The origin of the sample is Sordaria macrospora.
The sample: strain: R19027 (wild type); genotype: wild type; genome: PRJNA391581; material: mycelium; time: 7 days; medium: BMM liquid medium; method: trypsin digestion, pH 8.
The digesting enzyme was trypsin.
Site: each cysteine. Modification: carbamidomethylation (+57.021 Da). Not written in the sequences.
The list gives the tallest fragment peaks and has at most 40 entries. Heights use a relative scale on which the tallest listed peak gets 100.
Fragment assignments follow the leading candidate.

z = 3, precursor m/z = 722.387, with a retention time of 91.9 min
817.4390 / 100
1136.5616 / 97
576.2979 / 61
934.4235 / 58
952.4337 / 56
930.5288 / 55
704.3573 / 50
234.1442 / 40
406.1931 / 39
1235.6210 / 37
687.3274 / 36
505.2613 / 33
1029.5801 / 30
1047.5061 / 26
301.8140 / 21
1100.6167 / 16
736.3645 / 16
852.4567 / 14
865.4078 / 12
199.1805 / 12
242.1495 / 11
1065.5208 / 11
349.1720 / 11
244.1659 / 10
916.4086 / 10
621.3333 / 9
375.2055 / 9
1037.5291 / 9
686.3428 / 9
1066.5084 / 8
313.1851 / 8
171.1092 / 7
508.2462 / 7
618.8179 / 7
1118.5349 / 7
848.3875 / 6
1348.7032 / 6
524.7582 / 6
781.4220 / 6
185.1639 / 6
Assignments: 234.1442 y2 | 349.1720 y3 | 406.1931 y4 | 505.2613 y5 | 576.2979 y6 | 704.3573 y7 | 817.4390 y8 | 930.5288 y9 | 1029.5801 y10 | 1100.6167 y11 | 508.2462 b4 | 621.3333 b5 | 736.3645 b6 | 865.4078 b7 | 952.4337 b8 | 1065.5208 b9 | 1136.5616 b10 | 1235.6210 b11 | 1348.7032 b12 | 686.3428 y7-H2O | 687.3274 y7-NH3 | 848.3875 b7-NH3 | 934.4235 b8-H2O | 1047.5061 b9-H2O | 524.7582 b9-NH3²⁺ | 1118.5349 b10-H2O | 1037.5291 a9 | 242.1495 internal QL | 313.1851 internal IQA
Possible sequences:
  EIHQLDESLAVLIQAVGDSK: very high, 99%
Mods: none
Formula: C94H157N25O33
Protein's organism: Sordaria macrospora